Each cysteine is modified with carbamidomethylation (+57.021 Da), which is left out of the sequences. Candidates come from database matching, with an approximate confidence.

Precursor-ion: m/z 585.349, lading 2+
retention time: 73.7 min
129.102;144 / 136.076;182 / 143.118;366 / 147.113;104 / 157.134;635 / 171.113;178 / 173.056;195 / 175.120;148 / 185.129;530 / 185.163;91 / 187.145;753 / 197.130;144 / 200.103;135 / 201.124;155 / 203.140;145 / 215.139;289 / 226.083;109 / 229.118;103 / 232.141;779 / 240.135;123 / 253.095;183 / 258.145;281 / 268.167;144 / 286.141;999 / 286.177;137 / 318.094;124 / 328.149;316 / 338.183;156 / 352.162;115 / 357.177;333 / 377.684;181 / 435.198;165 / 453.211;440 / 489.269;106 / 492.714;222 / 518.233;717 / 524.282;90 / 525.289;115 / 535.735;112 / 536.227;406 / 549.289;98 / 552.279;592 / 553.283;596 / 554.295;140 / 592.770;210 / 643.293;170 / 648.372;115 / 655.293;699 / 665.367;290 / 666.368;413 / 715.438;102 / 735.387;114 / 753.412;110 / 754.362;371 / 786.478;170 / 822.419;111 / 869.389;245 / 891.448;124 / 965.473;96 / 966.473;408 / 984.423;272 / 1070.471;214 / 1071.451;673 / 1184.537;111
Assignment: AIAQALIDVQK - 90%
Formula: C52H92N14O16
Calculated mass: 1168.6816 Da
Bond coverage: 5 of 10
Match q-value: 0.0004
Order taken from the database: A1-I2, A3-Q4, D8-Q10
Interpreted peaks: 129.102 -> y1-H2O; 147.113 -> y1; 157.134 -> a2; 185.129 -> b2; 258.145 -> y2-NH3; 489.269 -> y4; 715.438 -> y6; 786.478 -> y7
Probably mixed in: DGLALTLSNDVHGNDGR (3+, m/z 585.29): 173.056 -> b2; 175.120 -> y1; 232.141 -> y2; 286.141 -> b3; 357.177 -> b4; 518.233 -> y5; 655.293 -> y6; 754.362 -> y7; 869.389 -> y8; 1070.471 -> y10

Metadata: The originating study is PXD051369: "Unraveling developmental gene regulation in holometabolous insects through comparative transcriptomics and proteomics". Species: Bombyx mori. Sample conditions: material: whole animal; time: pupa, day 3 post-pupation; stage: pupa. Proteins were digested with trypsin. Run on Orbitrap Exploris 480, fragmented with HCD.